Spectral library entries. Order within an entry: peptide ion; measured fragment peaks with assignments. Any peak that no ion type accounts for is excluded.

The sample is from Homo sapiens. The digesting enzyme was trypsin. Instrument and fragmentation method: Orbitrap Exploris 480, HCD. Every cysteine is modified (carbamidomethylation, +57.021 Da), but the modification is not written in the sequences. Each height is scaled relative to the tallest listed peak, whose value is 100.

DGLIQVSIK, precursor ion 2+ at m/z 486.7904
129.10 18 y(1)-H2O
130.09 11 y(1)-NH3
145.06 9 a(2)
147.11 28 y(1)
159.11 5 internal-VS-CO
169.10 6 internal-VS-H2O
173.06 17 b(2)
183.11 4 internal-SI-H2O
187.11 4 internal-VS
199.18 9 internal-LI-CO
201.12 6 internal-SI
215.14 8 y(4)-NH3^2
227.18 4 internal-LI
242.15 14 internal-IQ
258.15 18 a(3)
260.20 8 y(2)
286.14 47 b(3)
297.16 5 internal-QVS-H2O
315.17 4 internal-QVS
341.22 4 internal-IQV
344.22 5 y(6)^2
347.23 29 y(3)
399.22 7 b(4)
428.25 5 internal-IQVS
446.30 26 y(4)
556.35 10 y(5)-H2O
557.33 23 y(5)-NH3
574.36 59 y(5)
687.44 100 y(6)
800.53 11 y(7)
Reliability: confident

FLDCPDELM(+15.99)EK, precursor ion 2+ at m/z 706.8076
120.08 98 F immonium
129.10 4 y(1)-H2O
130.09 3 y(1)-NH3
133.04 11 C(cam) immonium
147.11 6 y(1)
229.12 4 internal-LD
233.16 100 a(2)
248.07 5 internal-DC-CO
261.16 31 b(2)
276.07 9 internal-DC
276.16 3 y(2)
342.13 3 internal-PDE
376.19 25 b(3)
389.15 6 internal-LDC
423.19 13 y(3)
439.20 6 y(7)^2
519.22 9 y(8)^2
536.27 10 y(4)
665.32 6 y(5)
780.34 8 y(6)
813.40 32 y(7)-CH4SO
859.38 3 y(7)-H2O
877.40 65 y(7)
973.43 9 y(8)-CH4SO
1037.43 20 y(8)
1134.45 4 y(9)-H2O
1152.45 37 y(9)
Reliability: confident

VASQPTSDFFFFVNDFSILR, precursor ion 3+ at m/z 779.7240
120.08 100 F immonium
171.11 5 b(2)
175.12 8 y(1)
288.20 6 y(2)
386.20 6 b(4)
488.32 5 y(4)
635.39 12 y(5)
750.43 9 y(6)
847.43 5 y(7)-NH3
864.46 30 y(7)
933.43 8 b(9)
963.53 17 y(8)
1080.51 7 b(10)
1110.59 17 y(9)
1227.57 7 b(11)
Reliability: confident